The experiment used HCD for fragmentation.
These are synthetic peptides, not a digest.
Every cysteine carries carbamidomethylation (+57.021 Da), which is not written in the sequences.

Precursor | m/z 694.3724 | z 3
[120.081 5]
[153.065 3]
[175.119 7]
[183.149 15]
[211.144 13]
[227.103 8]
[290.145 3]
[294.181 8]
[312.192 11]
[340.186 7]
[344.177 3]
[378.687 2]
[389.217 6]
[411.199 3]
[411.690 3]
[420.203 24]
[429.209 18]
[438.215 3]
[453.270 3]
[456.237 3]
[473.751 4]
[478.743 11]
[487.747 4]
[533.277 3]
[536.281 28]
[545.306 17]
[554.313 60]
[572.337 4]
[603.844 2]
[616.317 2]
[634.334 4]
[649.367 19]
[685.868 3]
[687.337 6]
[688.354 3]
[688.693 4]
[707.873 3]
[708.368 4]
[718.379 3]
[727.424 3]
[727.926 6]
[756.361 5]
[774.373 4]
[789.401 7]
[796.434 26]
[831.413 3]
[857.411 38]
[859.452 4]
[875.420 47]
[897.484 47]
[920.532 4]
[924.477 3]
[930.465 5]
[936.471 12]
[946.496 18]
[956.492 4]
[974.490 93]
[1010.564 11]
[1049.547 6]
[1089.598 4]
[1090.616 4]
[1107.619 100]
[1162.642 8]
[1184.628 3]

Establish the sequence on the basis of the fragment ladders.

A neutral mass of 2080.095 Da follows from the precursor at m/z 694.3724 with charge 3+.

y ladder, starting at 19.018 for water plus a proton, read from the C-terminus:
y1 175.119: +156.101 = R
y2 290.145: +115.026 = D
y3 389.217: +99.072 = V
y4 536.281: +147.064 = F
y5 649.367: +113.086 = L/I
y6 796.434: +147.067 = F
y7 897.484: +101.050 = T
y8 1010.564: +113.080 = L/I
y9 1107.619: +97.055 = P
The gap from the last y ion to the whole peptide (MH+) is 973.48, which corresponds to residues not identified by this step

The b series goes from the N-terminus, and its starting value is a proton (1.007):
b 687.337: +686.330 = residues not identified by this step
b 774.373: +87.036 = S
b 875.420: +101.047 = T
b 974.490: +99.070 = V
b 1184.628: +210.138 = a gap, perhaps L/I + P

That gives [gap 686.330]STVPLTFLFVDR; these steps do not settle the rest. Each L may be isoleucine.

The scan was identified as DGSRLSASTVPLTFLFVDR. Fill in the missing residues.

Gap 686.330 -> DGSRLSA (686.335)
Peptide mass: 2080.095 Da (calculated).

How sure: 99%
Marked peaks: y9 at 1107.619, b10 at 974.490, y9++ at 554.313, b9 at 875.420, y7 at 897.484, b9-H2O at 857.411, y4 at 536.281, y6 at 796.434, y5 at 649.367, a10 at 946.496, b9-H2O++ at 429.209, y9-H2O++ at 545.306, int. PL-CO at 183.149, int. PL at 211.144, b10-H2O++ at 478.743, y8 at 1010.564, int. PLT at 312.192, int. PLT-H2O at 294.181, y1 at 175.119, y3 at 389.217, b7 at 687.337, F immonium at 120.081, b8-H2O at 756.361, b13-H2O++ at 634.334, y9-H2O at 1089.598, b8 at 774.373, b14-NH3++ at 708.368, prec-NH3+++ at 688.693, b10++ at 487.747, b14-H2O++ at 707.873, y2 at 290.145, b7++ at 344.177, b9++ at 438.215, b12 at 1184.628, b8-H2O++ at 378.687, y10++ at 603.844